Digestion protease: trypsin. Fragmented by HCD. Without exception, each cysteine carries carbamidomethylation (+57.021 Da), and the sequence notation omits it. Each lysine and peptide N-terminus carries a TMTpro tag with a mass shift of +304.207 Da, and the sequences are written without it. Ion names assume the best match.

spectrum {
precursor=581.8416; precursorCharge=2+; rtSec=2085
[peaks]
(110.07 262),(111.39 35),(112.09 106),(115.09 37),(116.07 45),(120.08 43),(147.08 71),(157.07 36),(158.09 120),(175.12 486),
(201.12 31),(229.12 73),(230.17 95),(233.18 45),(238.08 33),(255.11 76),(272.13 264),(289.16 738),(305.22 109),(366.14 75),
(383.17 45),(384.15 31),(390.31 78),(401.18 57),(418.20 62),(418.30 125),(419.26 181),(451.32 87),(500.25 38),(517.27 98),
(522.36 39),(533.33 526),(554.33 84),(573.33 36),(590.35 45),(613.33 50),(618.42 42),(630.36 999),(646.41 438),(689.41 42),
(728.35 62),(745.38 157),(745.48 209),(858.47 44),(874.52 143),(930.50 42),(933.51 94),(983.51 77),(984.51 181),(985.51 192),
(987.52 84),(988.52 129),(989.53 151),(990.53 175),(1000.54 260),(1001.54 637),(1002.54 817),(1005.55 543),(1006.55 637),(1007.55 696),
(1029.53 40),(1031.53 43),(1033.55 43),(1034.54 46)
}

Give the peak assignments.
175.12 is y1+; 289.16 is y2+; 418.20 is y3+; 517.27 is y4+; 630.36 is y5+; 745.38 is y6+; 418.30 is b1+; 533.33 is b2+; 646.41 is b3+; 745.48 is b4+; 874.52 is b5+; 158.09 is y1-NH3+; 272.13 is y2-NH3+; 401.18 is y3-NH3+; 500.25 is y4-NH3+; 613.33 is y5-NH3+; 728.35 is y6-NH3+; 390.31 is a1+; 618.42 is a3+; 573.33 is precursor-NH3++; 201.12 is int DI-CO; 229.12 is int DI; 112.09 is R-NH3 immonium; 305.22 is cleaved tag

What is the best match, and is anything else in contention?
  IDIVENR - firm, 99%

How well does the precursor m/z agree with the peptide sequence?
That is an error of +0.7 ppm, since the calculated m/z is 581.8412.

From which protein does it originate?
Argininosuccinate synthase (ASS1, P00966), residues 266 to 272.

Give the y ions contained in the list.
y1, y2, y3, y4, y5 and y6.